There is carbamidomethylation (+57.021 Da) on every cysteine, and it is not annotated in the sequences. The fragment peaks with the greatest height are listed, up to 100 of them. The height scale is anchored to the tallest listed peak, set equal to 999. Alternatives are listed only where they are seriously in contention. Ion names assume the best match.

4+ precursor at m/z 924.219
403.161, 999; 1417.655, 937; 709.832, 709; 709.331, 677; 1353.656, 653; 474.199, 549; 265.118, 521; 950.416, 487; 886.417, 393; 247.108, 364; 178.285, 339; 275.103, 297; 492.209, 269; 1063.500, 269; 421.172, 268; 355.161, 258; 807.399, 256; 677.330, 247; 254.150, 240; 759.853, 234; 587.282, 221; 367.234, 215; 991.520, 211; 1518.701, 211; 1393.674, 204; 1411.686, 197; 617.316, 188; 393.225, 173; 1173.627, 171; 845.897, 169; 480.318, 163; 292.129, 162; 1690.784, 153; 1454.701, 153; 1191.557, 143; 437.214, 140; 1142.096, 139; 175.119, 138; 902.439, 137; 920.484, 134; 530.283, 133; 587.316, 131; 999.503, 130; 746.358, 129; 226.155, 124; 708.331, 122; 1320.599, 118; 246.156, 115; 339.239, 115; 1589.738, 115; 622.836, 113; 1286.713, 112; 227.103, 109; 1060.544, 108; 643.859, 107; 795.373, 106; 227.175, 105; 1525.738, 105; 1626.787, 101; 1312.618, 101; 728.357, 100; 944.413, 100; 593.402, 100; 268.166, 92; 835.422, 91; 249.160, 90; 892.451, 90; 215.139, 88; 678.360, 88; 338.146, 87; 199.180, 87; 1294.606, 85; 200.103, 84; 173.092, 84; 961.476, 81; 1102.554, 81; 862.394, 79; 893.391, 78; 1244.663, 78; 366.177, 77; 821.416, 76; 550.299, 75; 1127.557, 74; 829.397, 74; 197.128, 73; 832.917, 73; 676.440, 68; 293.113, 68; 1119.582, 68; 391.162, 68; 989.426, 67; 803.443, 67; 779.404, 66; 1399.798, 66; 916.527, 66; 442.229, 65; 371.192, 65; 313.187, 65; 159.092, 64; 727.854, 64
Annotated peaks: 175.119 y1, 246.156 y2, 393.225 y3, 530.283 y4, 617.316 y5, 746.358 y6, 893.391 y7, 950.416 y8, 1063.500 y9, 1191.557 y10, 1320.599 y11, 1417.655 y12, 709.331 y12^2, 1518.701 y13, 759.853 y13^2, 1589.738 y14, 795.373 y14^2, 1690.784 y15, 845.897 y15^2, 902.439 y16^2, 1142.096 y21^2, 293.113 b2, 421.172 b3, 492.209 b4, 862.394 b7, 1312.618 b11, 1411.686 b12, 832.917 b15^2, 829.397 y7-CH4SO, 886.417 y8-CH4SO, 999.503 y9-CH4SO, 1127.557 y10-CH4SO, 1353.656 y12-CH4SO, 677.330 y12-CH4SO^2, 1454.701 y13-CH4SO, 727.854 y13-CH4SO^2, 1525.738 y14-CH4SO, 1626.787 y15-CH4SO, 275.103 b2-H2O, 403.161 b3-H2O, 474.199 b4-H2O, 587.282 b5-H2O, 1294.606 b11-H2O, 1393.674 b12-H2O, 265.118 a2, 173.092 int TA, 197.128 int VP, 199.180 int LL-CO, 200.103 int QA, 215.139 int LT, 227.103 int PE, 227.175 int LL, 254.150 int VPG, 292.129 int YQ, 313.187 int QAI, 338.146 int AEH, 355.161 int PEQ, 366.177 int EHV, 367.234 int PGVL, 371.192 int IEQ, 437.214 int AEHV, 442.229 int QAIE, 480.318 int PGVLL, 593.402 int PGVLLL, 709.832 y12^2 M+1, 728.357 y13-CH4SO^2 M+1
Putative IDs:
  EYQAIEQLAEHVPGVLLLTATPEQLGM(+15.99)ESHFAR: very high, 99%
Chemical formula: C164H257N43O52S
Calculated mass: 3692.8508 Da
Intensity explained: 78%
Bond coverage: 23 of 32
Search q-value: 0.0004
Protein match: RNA polymerase-associated protein RapA (rapA, P60241)
Neutral mass: 3692.847 Da

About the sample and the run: Species of origin: Escherichia coli. The study develops and validates false-discovery-rate estimation for protein-protein interactions identified by crosslinking mass spectrometry in E. coli. In this dataset, complexes affinity-purified from E. coli K12 strains with endogenously SPA-tagged RpoB, NusG or YacL were crosslinked with the photoactivatable crosslinker sulfo-SDA. Crosslinked peptides were separated by size exclusion and acquired per fraction in duplicate injections to map the binding site of YacL on RNA polymerase. Recorded for this sample: run type: fraction series; strain: K12; material: affinity pull-down eluate from cell lysate; genotype: SPA-tagged nusG; treatment: anti-FLAG pull-down, bait NusG; extract: sulfo-SDA crosslinked tryptic peptides, peptide size exclusion fraction; fraction: SEC fraction 06. The protein sample was treated with trypsin for digestion. Instrument | Orbitrap Fusion Lumos.